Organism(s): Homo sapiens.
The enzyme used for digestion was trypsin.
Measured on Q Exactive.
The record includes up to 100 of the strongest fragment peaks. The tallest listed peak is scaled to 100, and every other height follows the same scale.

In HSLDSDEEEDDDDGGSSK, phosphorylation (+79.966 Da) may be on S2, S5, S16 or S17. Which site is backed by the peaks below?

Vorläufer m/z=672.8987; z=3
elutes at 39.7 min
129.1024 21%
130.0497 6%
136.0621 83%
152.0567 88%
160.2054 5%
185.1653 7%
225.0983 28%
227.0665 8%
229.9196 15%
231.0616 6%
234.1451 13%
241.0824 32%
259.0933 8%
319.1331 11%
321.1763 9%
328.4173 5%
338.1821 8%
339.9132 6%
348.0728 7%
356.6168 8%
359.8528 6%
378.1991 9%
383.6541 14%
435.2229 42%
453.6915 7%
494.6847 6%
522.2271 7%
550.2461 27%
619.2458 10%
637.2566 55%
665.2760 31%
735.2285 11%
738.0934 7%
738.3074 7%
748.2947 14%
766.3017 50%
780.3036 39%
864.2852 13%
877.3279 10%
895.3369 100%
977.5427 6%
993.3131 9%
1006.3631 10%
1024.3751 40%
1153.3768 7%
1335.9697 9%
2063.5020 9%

It is on S5, making the peptide HSLDS[+79.9663]DEEEDDDDGGSSK. b2 at 225.0983 and b3 at 338.1821 will fit S5 but will not fit S2. The modification must be on S5, not on S16, to fit y5 at 435.2229, y7 at 665.2760 and y8 at 780.3036. The assignment to S5 agrees with y5 at 435.2229, y7 at 665.2760 and y8 at 780.3036, while the assignment to S17 does not.

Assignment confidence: very strong, 98%
Annotation:
129.1024: y1-H2O
225.0983: b2
231.0616: int DD
234.1451: y2
241.0824: int EE-H2O
259.0933: int EE
319.1331: b6-H3PO4 2+
321.1763: y3
338.1821: b3
378.1991: y4
383.6541: b7-H3PO4 2+
435.2229: y5
522.2271: b5-H3PO4
550.2461: y6
637.2566: b6-H3PO4
665.2760: y7
735.2285: b6
766.3017: b7-H3PO4
780.3036: y8
864.2852: b7
877.3279: y9-H2O
895.3369: y9
993.3131: b8
1006.3631: y10-H2O
1024.3751: y10